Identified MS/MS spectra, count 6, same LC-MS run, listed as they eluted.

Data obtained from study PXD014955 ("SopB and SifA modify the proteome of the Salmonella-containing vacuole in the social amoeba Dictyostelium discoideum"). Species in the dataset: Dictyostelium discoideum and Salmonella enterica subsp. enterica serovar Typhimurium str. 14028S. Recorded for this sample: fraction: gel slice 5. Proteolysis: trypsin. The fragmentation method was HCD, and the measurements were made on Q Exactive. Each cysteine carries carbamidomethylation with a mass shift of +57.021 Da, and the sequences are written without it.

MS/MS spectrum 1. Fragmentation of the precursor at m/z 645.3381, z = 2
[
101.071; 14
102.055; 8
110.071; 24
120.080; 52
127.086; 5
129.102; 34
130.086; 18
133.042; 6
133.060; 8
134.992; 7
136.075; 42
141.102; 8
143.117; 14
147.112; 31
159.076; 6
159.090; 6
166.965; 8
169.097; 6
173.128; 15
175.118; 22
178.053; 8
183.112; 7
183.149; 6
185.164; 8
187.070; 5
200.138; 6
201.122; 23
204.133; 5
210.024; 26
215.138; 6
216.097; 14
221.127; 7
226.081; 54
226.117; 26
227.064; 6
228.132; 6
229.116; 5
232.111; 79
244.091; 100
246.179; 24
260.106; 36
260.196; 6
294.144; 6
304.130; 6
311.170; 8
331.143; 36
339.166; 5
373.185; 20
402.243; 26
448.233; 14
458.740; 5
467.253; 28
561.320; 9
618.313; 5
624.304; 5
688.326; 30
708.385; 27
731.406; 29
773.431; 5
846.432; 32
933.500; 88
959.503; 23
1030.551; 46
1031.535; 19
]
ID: ENIPQFISDVK
Confidence: very likely
Close rivals: none close
Organism: Dictyostelium discoideum; Observed mass: 1288.662 Da
Fragment matches: [(101.071, "Q immonium"), (102.055, "a1+"), (120.080, "F immonium"), (129.102, "y1-H2O+"), (130.086, "y1-NH3+"), (147.112, "y1+"), (216.097, "a2+"), (226.081, "b2-H2O+"), (227.064, "b2-NH3+"), (244.091, "b2+"), (246.179, "y2+"), (339.166, "b3-H2O+"), (373.185, "PQF internal"), (448.233, "y4+"), (458.740, "y8-NH3++"), (467.253, "y8++"), (561.320, "y5+"), (688.326, "PQFISD internal"), (708.385, "y6+"), (933.500, "y8+")]

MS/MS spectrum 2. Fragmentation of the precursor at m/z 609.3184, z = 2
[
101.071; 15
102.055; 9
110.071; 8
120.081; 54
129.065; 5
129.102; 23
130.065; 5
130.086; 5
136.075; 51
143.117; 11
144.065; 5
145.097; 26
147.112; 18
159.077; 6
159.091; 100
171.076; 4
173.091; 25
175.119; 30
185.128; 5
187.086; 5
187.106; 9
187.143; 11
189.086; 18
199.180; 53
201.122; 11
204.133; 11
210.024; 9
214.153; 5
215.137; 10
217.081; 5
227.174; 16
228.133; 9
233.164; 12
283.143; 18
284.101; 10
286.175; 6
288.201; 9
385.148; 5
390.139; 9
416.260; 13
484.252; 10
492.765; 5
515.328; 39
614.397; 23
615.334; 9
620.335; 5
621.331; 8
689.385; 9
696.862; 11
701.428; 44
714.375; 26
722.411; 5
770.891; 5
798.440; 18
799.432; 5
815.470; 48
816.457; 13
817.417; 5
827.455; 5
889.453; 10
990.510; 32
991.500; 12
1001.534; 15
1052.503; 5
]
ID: DTWNSVVQLR
Confidence: near certain
Close rivals: none close
Organism: Dictyostelium discoideum; Observed mass: 1216.622 Da
Fragment matches: [(101.071, "Q immonium"), (159.091, "W immonium"), (175.119, "y1+"), (189.086, "a2+"), (217.081, "b2+"), (286.175, "SVV internal"), (288.201, "y2+"), (385.148, "b3-H2O+"), (416.260, "y3+"), (492.765, "y8-NH3++"), (515.328, "y4+"), (614.397, "y5+"), (701.428, "y6+"), (798.440, "y7-NH3+"), (815.470, "y7+")]

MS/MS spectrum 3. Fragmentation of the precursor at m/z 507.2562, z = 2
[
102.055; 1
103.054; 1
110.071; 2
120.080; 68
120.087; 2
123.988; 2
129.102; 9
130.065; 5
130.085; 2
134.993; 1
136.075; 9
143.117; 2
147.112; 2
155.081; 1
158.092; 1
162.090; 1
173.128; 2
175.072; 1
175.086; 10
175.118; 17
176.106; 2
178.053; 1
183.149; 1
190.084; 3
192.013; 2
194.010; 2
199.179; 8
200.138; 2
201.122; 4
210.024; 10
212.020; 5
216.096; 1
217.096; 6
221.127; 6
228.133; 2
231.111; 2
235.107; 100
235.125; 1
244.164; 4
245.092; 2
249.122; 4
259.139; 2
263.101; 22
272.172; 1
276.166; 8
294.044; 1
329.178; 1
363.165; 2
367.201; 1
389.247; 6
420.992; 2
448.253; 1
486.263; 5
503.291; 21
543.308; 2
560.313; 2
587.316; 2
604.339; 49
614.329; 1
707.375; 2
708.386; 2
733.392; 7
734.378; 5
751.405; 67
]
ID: DFFTNITR
Confidence: near certain
Close rivals: none close
Organism: Dictyostelium discoideum; Observed mass: 1012.498 Da
Fragment matches: [(120.080, "F immonium"), (158.092, "y1-NH3+"), (175.118, "y1+"), (200.138, "NI-CO internal"), (216.096, "TN internal"), (221.127, "FT-CO internal"), (228.133, "NI internal"), (231.111, "FT-H2O internal"), (235.107, "a2+"), (245.092, "b2-H2O+"), (249.122, "FT internal"), (259.139, "y2-NH3+"), (263.101, "b2+"), (276.166, "y2+"), (329.178, "TNI internal"), (363.165, "FTN internal"), (367.201, "y6-H2O++"), (389.247, "y3+"), (486.263, "y4-NH3+"), (503.291, "y4+"), (587.316, "y5-NH3+"), (604.339, "y5+"), (733.392, "y6-H2O+"), (734.378, "y6-NH3+"), (751.405, "y6+")]

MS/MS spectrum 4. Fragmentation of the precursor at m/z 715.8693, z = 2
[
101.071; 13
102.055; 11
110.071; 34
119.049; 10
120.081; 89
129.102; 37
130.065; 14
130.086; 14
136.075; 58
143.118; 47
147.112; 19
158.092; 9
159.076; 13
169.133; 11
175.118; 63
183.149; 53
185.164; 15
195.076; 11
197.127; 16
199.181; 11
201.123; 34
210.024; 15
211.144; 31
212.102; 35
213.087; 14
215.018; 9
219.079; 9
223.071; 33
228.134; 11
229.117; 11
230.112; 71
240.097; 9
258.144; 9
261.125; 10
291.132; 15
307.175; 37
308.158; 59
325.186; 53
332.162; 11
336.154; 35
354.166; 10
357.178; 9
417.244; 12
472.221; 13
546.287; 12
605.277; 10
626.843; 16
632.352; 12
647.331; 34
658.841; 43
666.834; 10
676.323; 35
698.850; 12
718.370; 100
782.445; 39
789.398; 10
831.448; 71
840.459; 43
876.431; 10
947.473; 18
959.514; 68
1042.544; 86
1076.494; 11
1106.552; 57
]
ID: NPLM(ox)QIATELER
Confidence: near certain
Close rivals: none close
Organism: Dictyostelium discoideum; Observed mass: 1429.724 Da
Fragment matches: [(101.071, "Q immonium"), (102.055, "E immonium"), (158.092, "y1-NH3+"), (175.118, "y1+"), (195.076, "b2-NH3+"), (212.102, "b2+"), (307.175, "b3-H2O+"), (308.158, "b3-NH3+"), (325.186, "b3+"), (417.244, "y3+"), (472.221, "b4+"), (546.287, "y4+"), (626.843, "y11-CH4SO++"), (647.331, "y5+"), (658.841, "y11++"), (718.370, "y6+"), (831.448, "y7+"), (959.514, "y8+"), (1042.544, "y9-CH4SO+"), (1106.552, "y9+")]

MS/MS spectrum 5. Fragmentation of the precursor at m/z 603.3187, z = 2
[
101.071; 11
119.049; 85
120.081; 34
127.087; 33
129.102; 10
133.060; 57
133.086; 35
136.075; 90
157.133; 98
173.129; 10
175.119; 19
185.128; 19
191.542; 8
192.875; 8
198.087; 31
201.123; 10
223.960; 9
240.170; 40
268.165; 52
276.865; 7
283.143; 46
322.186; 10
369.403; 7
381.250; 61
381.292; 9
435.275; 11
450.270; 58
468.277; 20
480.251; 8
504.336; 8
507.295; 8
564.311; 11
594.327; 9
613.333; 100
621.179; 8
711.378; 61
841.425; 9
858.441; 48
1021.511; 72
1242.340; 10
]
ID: AIYFFELFR
Confidence: near certain
Close rivals: none close
Organism: Dictyostelium discoideum; Observed mass: 1204.623 Da
Fragment matches: [(120.081, "F immonium"), (136.075, "Y immonium"), (157.133, "a2+"), (175.119, "y1+"), (185.128, "b2+"), (322.186, "y2+"), (435.275, "y3+"), (564.311, "y4+"), (711.378, "y5+"), (841.425, "y6-NH3+"), (858.441, "y6+"), (1021.511, "y7+")]

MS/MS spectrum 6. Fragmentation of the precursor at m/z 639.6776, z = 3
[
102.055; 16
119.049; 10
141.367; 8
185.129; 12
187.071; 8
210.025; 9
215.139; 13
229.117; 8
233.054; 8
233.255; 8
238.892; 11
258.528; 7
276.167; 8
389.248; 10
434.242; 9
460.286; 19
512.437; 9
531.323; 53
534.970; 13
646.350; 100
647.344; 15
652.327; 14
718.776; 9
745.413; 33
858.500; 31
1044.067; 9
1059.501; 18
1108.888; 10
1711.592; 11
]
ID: EGLSSLTLEELVDAAITR
Confidence: very likely
Close rivals: none close
Organism: Dictyostelium discoideum; Observed mass: 1916.011 Da
Fragment matches: [(102.055, "a1+"), (185.129, "AI internal"), (187.071, "b2+"), (215.139, "LT internal"), (276.167, "y2+"), (389.248, "y3+"), (460.286, "y4+"), (531.323, "y5+"), (646.350, "y6+"), (745.413, "y7+"), (858.500, "y8+")]